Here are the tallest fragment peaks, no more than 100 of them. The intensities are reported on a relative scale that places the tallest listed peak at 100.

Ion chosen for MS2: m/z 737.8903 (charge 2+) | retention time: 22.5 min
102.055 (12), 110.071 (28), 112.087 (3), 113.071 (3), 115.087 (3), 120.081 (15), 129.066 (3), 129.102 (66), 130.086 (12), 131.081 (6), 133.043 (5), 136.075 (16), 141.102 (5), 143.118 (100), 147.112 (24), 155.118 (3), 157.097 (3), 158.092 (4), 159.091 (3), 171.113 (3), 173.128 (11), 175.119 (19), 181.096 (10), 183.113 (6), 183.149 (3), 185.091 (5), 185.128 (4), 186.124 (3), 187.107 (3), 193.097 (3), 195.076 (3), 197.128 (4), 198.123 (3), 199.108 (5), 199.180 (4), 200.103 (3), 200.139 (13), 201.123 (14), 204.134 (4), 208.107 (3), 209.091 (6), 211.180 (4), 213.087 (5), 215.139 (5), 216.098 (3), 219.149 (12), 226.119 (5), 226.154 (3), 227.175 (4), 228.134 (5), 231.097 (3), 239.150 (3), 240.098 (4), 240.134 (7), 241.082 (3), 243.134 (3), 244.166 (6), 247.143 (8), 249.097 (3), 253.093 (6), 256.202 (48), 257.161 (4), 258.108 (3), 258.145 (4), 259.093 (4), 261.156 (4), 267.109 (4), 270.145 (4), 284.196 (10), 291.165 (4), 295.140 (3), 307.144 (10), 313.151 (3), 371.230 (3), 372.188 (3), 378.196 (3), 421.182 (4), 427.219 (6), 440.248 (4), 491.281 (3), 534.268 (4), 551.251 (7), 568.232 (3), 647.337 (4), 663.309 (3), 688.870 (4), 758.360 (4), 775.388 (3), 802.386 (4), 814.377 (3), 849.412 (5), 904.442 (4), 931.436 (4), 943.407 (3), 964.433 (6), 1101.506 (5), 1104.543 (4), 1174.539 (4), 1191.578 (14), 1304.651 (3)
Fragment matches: 147.11 y1 +K; 261.16 y2 +N; 647.34 y5 +KEE; 775.39 y6 +Q; 904.44 y7 +E; 1104.54 y9 +SI; 1191.58 y10 +S; 1304.65 y11 +I; 171.11 b1 +[+57.0215]-I; 284.20 b2 +I; 371.23 b3 +S; 129.10 y1-H2O; 130.09 y1-NH3; 372.19 y3-H2O; 758.36 y6-NH3; 1174.54 y10-NH3; 440.25 b4-H2O; 143.12 a1; 256.20 a2; 102.06 imm E
Potential peptides: {"[+57.0215]-IISSIEQKEENK": "90%"}
Modifications: carbamidomethylation on the N-terminus
Theoretical neutral mass: 1473.7675 Da
Precursor error: -1.0 ppm
Source protein: 14-3-3 protein epsilon (YWHAE, P62258)
Organism: Homo sapiens
Neutral mass: 1473.766 Da
Order not fixed by the main ion series: S4-I5, K8-E10

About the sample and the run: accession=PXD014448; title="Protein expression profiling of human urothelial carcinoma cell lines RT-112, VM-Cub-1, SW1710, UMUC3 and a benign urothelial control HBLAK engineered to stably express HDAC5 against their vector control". Sample organism: Homo sapiens. The study examines how stable lentiviral overexpression of HDAC5 changes the proteome of four urothelial carcinoma cell lines (RT112, VM-Cub-1, SW1710, UM-UC-3), each compared with its vector-only control. A benign immortalized urothelial cell line (HBLAK) with vector only was included as a non-cancerous reference. Sample details: strain: UM-UC-3; material: cultured cells; genotype: empty vector control; health: urothelial carcinoma; medium: DMEM GlutaMAX with 10% fetal calf serum. Digested with trypsin. Peptides were fragmented with HCD and the spectra were recorded on Q Exactive.